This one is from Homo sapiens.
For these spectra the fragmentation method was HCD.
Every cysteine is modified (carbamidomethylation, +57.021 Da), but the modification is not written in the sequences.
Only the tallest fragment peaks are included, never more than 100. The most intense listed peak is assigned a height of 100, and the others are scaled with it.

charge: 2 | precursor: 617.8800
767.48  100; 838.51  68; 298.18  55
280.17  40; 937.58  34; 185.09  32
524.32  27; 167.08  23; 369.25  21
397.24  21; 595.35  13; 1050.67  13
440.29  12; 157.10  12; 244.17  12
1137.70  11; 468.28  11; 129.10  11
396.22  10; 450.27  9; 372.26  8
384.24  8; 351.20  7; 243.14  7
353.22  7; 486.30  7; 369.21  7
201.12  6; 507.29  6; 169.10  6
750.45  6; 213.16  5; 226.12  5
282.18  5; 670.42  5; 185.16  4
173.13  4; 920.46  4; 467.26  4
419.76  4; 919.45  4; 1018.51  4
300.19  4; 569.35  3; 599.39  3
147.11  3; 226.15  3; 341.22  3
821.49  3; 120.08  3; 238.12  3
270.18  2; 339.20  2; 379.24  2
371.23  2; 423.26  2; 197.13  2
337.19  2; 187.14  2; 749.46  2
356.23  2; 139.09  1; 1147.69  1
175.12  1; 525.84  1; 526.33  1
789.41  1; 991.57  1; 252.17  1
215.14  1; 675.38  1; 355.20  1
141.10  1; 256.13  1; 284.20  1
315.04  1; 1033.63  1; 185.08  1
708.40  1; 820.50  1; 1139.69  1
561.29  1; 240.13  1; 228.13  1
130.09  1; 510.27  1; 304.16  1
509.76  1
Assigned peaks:
147.11 y1 +K
244.17 y2 +P
372.26 y3 +K
486.30 y4 +N
599.39 y5 +L
670.42 y6 +A
767.48 y7 +P
384.24 y7++
838.51 y8 +A
419.76 y8++
937.58 y9 +V
1050.67 y10 +L
525.84 y10++
1137.70 y11 +S
569.35 y11++
185.09 b2 +PS
298.18 b3 +L
397.24 b4 +V
468.28 b5 +A
749.46 b8 +PAL
129.10 y1-H2O
130.09 y1-NH3
226.15 y2-H2O
750.45 y7-NH3
821.49 y8-NH3
1033.63 y10-NH3
167.08 b2-H2O
280.17 b3-H2O
379.24 b4-H2O
450.27 b5-H2O
157.10 a2
270.18 a3
369.25 a4
440.29 a5
141.10 internal-AP-CO
169.10 internal-AP
173.13 internal-SL-CO
185.16 internal-LV-CO
201.12 internal-SL
213.16 internal-LV
228.13 internal-LN
240.13 internal-APA
243.14 internal-NK
282.18 internal-PAL
284.20 internal-LVA
339.20 internal-VAPA
353.22 internal-APAL
356.23 internal-LNK
371.23 internal-SLVA
396.22 internal-PALN
524.32 internal-PALNK
Putative IDs:
#1 PSLVAPALNKPK, probability 99%
Mods: none
Elemental formula: C57H99N15O15
Theoretical neutral mass: 1233.7445 Da
Explained intensity: 87%
Bond coverage: 11 of 11
Species: Homo sapiens
Precursor neutral mass: 1233.745 Da